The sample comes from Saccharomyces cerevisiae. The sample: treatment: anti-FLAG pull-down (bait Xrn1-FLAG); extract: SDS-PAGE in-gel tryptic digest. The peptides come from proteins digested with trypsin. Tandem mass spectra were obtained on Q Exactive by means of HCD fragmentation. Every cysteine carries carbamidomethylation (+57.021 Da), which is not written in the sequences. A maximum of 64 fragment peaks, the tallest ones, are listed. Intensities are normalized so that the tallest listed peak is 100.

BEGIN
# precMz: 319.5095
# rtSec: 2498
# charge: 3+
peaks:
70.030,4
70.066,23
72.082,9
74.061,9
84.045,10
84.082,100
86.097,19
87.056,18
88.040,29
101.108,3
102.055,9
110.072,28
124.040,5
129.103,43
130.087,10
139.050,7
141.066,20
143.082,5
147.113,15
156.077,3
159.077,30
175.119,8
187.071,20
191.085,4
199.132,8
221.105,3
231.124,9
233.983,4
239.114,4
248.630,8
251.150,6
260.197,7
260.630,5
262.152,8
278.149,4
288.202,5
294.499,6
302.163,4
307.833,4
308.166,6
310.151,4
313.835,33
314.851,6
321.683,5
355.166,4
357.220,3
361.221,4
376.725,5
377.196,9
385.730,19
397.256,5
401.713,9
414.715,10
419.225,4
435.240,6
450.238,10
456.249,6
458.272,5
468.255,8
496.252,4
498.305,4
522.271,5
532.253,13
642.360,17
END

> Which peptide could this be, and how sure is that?
  KGEGSTHLK 0.99

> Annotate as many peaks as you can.
y1++ at 74.06 | imm E-H2O at 84.05 | imm K-NH3 at 84.08 | imm L/I at 86.10 | a1 at 101.11 | imm E at 102.06 | imm H at 110.07 | y1-H2O at 129.10 | y1-NH3 at 130.09 | y1 at 147.11 | y3++ at 199.13 | y2 at 260.20 | p-NH3+++ at 313.84 | y6++ at 321.68 | b4-NH3 at 355.17 | y7-H2O++ at 377.20 | y3 at 397.26 | y8++ at 414.72 | y4 at 498.31 | y6 at 642.36